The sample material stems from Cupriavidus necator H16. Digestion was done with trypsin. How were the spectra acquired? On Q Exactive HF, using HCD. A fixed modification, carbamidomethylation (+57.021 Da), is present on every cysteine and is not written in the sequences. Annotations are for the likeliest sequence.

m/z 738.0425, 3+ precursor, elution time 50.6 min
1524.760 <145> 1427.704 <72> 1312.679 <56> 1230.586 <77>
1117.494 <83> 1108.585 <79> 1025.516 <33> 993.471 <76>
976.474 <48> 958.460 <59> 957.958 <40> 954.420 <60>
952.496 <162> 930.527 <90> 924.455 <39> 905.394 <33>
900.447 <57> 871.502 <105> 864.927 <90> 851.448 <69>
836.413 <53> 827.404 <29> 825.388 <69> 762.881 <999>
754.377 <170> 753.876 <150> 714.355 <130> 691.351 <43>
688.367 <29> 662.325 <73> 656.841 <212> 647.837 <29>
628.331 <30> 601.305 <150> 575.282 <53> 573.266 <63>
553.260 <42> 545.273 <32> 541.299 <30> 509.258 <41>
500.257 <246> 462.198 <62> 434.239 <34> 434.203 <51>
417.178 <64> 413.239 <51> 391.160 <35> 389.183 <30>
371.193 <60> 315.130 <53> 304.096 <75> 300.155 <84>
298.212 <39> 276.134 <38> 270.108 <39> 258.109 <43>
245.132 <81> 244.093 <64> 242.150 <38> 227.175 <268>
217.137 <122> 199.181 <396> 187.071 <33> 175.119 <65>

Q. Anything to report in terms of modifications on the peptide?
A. Yes. Modification(s): deamidation on N9.

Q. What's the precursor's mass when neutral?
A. From (m/z − 1.00728) × 3 we get 2211.106 Da.

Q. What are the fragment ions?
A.
| m/z | ion |
|---|---|
| 175.119 | y1 |
| 500.257 | y4 |
| 601.305 | y5 |
| 851.448 | y7 |
| 952.496 | y8 |
| 1108.585 | y10 |
| 628.331 | y11 2+ |
| 1312.679 | y12 |
| 656.841 | y12 2+ |
| 1427.704 | y13 |
| 714.355 | y13 2+ |
| 1524.760 | y14 |
| 762.881 | y14 2+ |
| 836.413 | y15 2+ |
| 864.927 | y16 2+ |
| 957.958 | y18 2+ |
| 993.471 | y19 2+ |
| 227.175 | b2 |
| 298.212 | b3 |
| 413.239 | b4 |
| 541.299 | b6 |
| 688.367 | b7 |
| 900.447 | b9 |
| 647.837 | y12-H2O 2+ |
| 753.876 | y14-H2O 2+ |
| 827.404 | y15-H2O 2+ |
| 199.181 | a2 |
| 187.071 | int(AD) |
| 244.093 | int(DAG) |
| 258.109 | int(ADA) |
| 270.108 | int(PN[Deamidated]G) |
| 276.134 | int(AGF) |
| 300.155 | int(LAD) |
| 315.130 | int(ADAG) |
| 371.193 | int(LADA) |
| 391.160 | int(DAGF) |
| 417.178 | int(GFPN[Deamidated]) |
| 573.266 | int(PN[Deamidated]GFGV) |
| 754.377 | y14-H2O 2+ M+1 |
| 958.460 | y18 2+ M+1 |

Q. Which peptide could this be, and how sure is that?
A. LLADAGFPN[Deamidated]GFGVTLHTPNNR
Match probability: 0.99
Other candidates: -

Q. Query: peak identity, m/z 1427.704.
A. Identity of m/z 1427.704: y13 - the last 13 residues (NGFGVTLHTPNNR), charge 1+.